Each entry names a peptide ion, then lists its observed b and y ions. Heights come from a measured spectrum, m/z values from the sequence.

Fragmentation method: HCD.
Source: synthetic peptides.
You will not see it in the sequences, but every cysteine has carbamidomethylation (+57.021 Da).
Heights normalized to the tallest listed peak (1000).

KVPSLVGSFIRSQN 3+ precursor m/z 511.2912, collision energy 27
133.061 = 344 <y1>
228.171 = 122 <b2>
261.119 = 17 <y2>
309.172 = 60 <y5 2+>
312.708 = 111 <b6 2+>
341.218 = 104 <b7 2+>
348.151 = 55 <y3>
382.706 = 189 <y6 2+>
384.734 = 72 <b8 2+>
412.255 = 77 <b4>
426.222 = 54 <y7 2+>
454.733 = 85 <y8 2+>
458.269 = 15 <b9 2+>
504.252 = 542 <y4>
514.811 = 14 <b10 2+>
525.340 = 1000 <b5>
592.861 = 93 <b11 2+>
617.337 = 896 <y5>
624.408 = 259 <b6>
636.377 = 49 <b12 2+>
652.852 = 104 <y12 2+>
681.429 = 226 <b7>
700.406 = 311 <b13 2+>
764.405 = 416 <y6>
768.461 = 256 <b8>
851.437 = 188 <y7>
908.458 = 620 <y8>
915.530 = 151 <b9>
1007.527 = 19 <y9>

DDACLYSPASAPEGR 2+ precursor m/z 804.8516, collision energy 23
231.061 = 42 <b2>
232.140 = 47 <y2>
302.098 = 77 <b3>
458.236 = 448 <y4>
462.129 = 252 <b4>
529.273 = 134 <y5>
575.213 = 372 <b5>
616.305 = 94 <y6>
654.306 = 90 <y12 2+>
687.342 = 31 <y7>
689.825 = 18 <y13 2+>
738.276 = 253 <b6>
784.395 = 946 <y8>
825.308 = 234 <b7>
871.427 = 1000 <y9>
993.398 = 18 <b9>
1034.490 = 786 <y10>
1080.430 = 32 <b10>
1147.574 = 226 <y11>
1151.467 = 54 <b11>
1307.605 = 32 <y12>

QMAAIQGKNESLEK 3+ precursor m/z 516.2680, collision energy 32
147.113 = 358 <y1>
260.106 = 57 <b2>
276.155 = 200 <y2>
331.143 = 23 <b3>
389.239 = 66 <y3>
402.181 = 22 <b4>
424.230 = 79 <y7 2+>
452.740 = 201 <y8 2+>
476.271 = 196 <y4>
516.770 = 376 <y9 2+>
573.312 = 633 <y10 2+>
605.314 = 133 <y5>
608.830 = 558 <y11 2+>
644.349 = 1000 <y12 2+>
700.846 = 24 <b13 2+>
709.869 = 106 <y13 2+>
719.357 = 389 <y6>
847.452 = 82 <y7>
904.473 = 590 <y8>
942.483 = 8 <b9>
1032.532 = 156 <y9>
1145.616 = 25 <y10>

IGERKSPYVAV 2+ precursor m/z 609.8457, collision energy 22
118.086 = 7 <y1>
171.113 = 29 <b2>
189.123 = 50 <y2>
288.192 = 28 <y3>
300.155 = 8 <b3>
456.257 = 8 <b4>
460.272 = 29 <y8 2+>
466.253 = 71 <b8 2+>
515.788 = 1000 <b9 2+>
548.308 = 42 <y5>
551.306 = 875 <b10 2+>
553.304 = 21 <y10 2+>
584.352 = 23 <b5>
635.340 = 17 <y6>
671.383 = 50 <b6>
931.500 = 45 <b8>
1030.568 = 34 <b9>

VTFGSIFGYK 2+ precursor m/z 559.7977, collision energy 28
147.113 = 16 <y1>
201.123 = 293 <b2>
310.176 = 18 <y2>
367.198 = 59 <y3>
405.213 = 14 <b4>
459.740 = 85 <y8 2+>
510.263 = 34 <y9 2+>
514.266 = 99 <y4>
627.350 = 31 <y5>
714.382 = 110 <y6>
771.404 = 514 <y7>
918.472 = 1000 <y8>
1019.520 = 298 <y9>

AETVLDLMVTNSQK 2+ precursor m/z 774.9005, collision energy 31
147.113 = 78 <y1>
201.087 = 435 <b2>
275.171 = 60 <y2>
302.135 = 567 <b3>
362.203 = 205 <y3>
401.203 = 192 <b4>
476.246 = 275 <y4>
514.287 = 72 <b5>
577.294 = 638 <y5>
629.314 = 91 <b6>
676.362 = 534 <y6>
807.403 = 653 <y7>
873.439 = 25 <b8>
920.487 = 438 <y8>
1035.514 = 1000 <y9>
1148.598 = 938 <y10>
1247.666 = 178 <y11>
1348.714 = 100 <y12>